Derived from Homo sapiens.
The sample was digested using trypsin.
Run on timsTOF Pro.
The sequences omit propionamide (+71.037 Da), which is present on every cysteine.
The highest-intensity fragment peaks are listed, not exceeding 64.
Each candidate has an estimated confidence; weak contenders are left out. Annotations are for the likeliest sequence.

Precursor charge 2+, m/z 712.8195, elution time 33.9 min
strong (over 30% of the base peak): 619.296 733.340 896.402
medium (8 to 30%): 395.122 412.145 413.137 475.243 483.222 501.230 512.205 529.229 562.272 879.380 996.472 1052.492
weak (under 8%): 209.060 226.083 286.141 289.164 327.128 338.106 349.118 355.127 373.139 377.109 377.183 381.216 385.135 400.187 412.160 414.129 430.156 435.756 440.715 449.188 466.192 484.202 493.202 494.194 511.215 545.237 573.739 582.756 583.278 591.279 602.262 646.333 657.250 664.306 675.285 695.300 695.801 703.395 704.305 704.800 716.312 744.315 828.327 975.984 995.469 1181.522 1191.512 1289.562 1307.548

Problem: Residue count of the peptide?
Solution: Length: 13 residues.

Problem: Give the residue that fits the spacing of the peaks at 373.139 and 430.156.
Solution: Taking the difference yields 57.017, in agreement with glycine (G), residue mass 57.021.

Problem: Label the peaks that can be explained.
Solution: 289.164 -> y3 +GGR, 475.243 -> y4 +W, 562.272 -> y5 +S, 619.296 -> y6 +G, 733.340 -> y7 +N, 896.402 -> y8 +Y, 995.469 -> y9 +V, 1052.492 -> y10 +G, 1181.522 -> y11 +E, 591.279 -> y11^2, 373.139 -> b3 +ENE, 430.156 -> b4 +G, 529.229 -> b5 +V, 545.237 -> y5-NH3, 602.262 -> y6-NH3, 716.312 -> y7-NH3, 879.380 -> y8-NH3, 582.756 -> y11-NH3^2, 226.083 -> b2-H2O, 355.127 -> b3-H2O, 412.145 -> b4-H2O, 413.137 -> b4-NH3, 511.215 -> b5-H2O, 512.205 -> b5-NH3, 501.230 -> a5, 704.305 -> parent-NH3^2, 286.141 -> EGV internal, 377.183 -> VYN internal, 704.800 -> parent-NH3^2 13C

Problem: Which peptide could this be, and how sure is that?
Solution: ENEGVYNGSWGGR (almost certain, 99%)

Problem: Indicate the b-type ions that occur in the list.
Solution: b3, b4 and b5.